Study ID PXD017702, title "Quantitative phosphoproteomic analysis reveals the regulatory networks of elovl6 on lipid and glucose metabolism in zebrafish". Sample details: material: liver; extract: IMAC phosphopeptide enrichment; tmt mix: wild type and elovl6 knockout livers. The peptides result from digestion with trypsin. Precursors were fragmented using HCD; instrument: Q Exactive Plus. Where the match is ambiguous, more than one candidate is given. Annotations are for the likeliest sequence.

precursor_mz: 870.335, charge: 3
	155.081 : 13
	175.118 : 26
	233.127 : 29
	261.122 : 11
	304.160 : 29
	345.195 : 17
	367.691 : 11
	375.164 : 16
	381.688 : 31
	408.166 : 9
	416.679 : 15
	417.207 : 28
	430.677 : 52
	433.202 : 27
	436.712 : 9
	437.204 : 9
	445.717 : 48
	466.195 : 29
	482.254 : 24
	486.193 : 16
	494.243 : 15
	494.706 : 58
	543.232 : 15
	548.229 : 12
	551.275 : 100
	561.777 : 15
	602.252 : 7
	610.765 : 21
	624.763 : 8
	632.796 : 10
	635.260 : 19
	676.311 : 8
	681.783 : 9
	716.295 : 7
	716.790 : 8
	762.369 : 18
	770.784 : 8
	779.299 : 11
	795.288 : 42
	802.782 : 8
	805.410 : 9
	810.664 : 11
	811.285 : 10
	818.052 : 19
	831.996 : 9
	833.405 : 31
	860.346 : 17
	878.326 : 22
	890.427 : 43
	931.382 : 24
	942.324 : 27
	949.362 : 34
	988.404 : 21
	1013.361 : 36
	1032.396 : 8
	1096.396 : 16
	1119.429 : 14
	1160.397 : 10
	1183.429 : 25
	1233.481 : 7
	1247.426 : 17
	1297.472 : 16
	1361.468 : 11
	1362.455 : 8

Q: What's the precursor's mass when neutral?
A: 2607.983 Da = 3 × (m/z − 1.00728).

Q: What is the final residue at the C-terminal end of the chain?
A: That is arginine (R).

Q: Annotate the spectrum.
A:
175.118,y1 +R
304.160,y2 +E
433.202,y3 +E
548.229,y4 +D
635.260,y5 +S
795.288,y6 +C(cam)
942.324,y7 +M(ox)
1013.361,y8 +A
1160.397,y9 +M(ox)
1247.426,y10 +S
1361.468,y11 +N
345.195,b1 +(tmt)-D
482.254,b2 +H
860.346,b5 +S(ph)PN
430.677,b5^2
931.382,b6 +A
466.195,b6^2
988.404,b7 +G
494.706,b7^2
543.232,b8^2 +P
624.763,b9^2 +Y
681.783,b10^2 +N
878.326,y7-CH4SO
949.362,y8-CH4SO
1096.396,y9-CH4SO
1183.429,y10-CH4SO
1297.472,y11-CH4SO
802.782,y13-NH3^2
551.275,b3-H3PO4
762.369,b5-H3PO4
381.688,b5-H3PO4^2
833.405,b6-H3PO4
417.207,b6-H3PO4^2
890.427,b7-H3PO4
445.717,b7-H3PO4^2
486.193,b7-NH3^2
494.243,b8-H3PO4^2
632.796,b10-H3PO4^2
676.311,b11-H3PO4^2
716.295,b11-H2O^2
716.790,b11-NH3^2
155.081,internal GP
233.127,internal PY-CO
261.122,internal PY
375.164,internal PYN

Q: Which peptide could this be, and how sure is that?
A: (tmt)-DHS(ph)PNAGPYNSM(ox)AM(ox)C(cam)SDEER
Estimated confidence: 99%